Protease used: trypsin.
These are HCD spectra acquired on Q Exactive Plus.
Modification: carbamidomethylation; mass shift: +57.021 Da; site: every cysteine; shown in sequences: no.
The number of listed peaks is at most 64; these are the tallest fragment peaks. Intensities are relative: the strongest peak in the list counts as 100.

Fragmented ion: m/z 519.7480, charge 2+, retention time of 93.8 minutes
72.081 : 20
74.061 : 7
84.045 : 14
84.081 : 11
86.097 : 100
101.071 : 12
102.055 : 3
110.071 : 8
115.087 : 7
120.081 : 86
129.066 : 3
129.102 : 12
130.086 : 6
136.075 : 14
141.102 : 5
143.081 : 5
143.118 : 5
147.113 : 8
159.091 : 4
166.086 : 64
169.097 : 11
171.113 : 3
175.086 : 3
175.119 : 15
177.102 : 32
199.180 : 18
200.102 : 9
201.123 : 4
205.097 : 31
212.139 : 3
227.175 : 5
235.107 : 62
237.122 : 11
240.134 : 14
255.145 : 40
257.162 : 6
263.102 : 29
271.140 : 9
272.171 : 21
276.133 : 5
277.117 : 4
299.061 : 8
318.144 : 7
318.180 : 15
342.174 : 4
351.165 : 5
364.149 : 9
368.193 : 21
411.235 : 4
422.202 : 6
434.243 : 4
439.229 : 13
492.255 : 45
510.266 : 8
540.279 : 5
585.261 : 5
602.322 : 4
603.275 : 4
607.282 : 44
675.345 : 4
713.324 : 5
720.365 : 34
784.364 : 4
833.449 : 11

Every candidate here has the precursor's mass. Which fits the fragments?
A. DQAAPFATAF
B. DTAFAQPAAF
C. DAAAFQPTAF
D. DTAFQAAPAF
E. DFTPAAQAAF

E
Matched b and y ions: 2 for A, 2 for B, 2 for C, 2 for D and 6 for E.

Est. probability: 98%
Annotated peaks: 74.061 imm(T) | 84.045 imm(Q-NH3) | 101.071 imm(Q) | 120.081 imm(F) | 166.086 y1 | 235.107 a2 | 237.122 y2 | 240.134 int. PAA | 263.102 b2 | 271.140 int. AAQ | 342.174 int. AAQA | 364.149 b3 | 368.193 int. PAAQ | 439.229 int. PAAQA | 510.266 int. PAAQAA | 585.261 b6-H2O | 603.275 b6 | 675.345 y7 | 713.324 b7-H2O | 784.364 b8-H2O